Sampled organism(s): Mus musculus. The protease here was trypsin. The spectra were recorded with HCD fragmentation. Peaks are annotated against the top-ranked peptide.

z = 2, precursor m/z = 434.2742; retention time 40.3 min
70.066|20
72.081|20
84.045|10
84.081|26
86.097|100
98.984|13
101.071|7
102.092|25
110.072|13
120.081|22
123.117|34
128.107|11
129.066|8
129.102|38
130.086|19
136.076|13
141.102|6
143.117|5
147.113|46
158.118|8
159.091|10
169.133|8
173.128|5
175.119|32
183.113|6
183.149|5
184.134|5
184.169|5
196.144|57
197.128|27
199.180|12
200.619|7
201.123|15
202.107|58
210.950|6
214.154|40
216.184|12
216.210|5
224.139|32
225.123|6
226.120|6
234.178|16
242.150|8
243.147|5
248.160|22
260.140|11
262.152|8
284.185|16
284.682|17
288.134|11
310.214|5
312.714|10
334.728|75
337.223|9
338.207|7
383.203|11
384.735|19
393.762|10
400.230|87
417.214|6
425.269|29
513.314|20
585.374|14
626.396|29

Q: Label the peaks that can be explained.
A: 86.097 immonium L/I, 400.230 y3, 214.154 a2, 224.139 b2-18, 175.119 y1, 626.396 y5, 425.269 parent-18^2, 70.066 immonium P, 513.314 y4, 383.203 y3-17, 84.045 immonium Q-17, 337.223 b3-18, 242.150 b2, 101.071 a1, 338.207 b3-17, 225.123 b2-17

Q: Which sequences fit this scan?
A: QIIIPQR, probability 90%

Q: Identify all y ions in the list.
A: y1, y3, y4 and y5.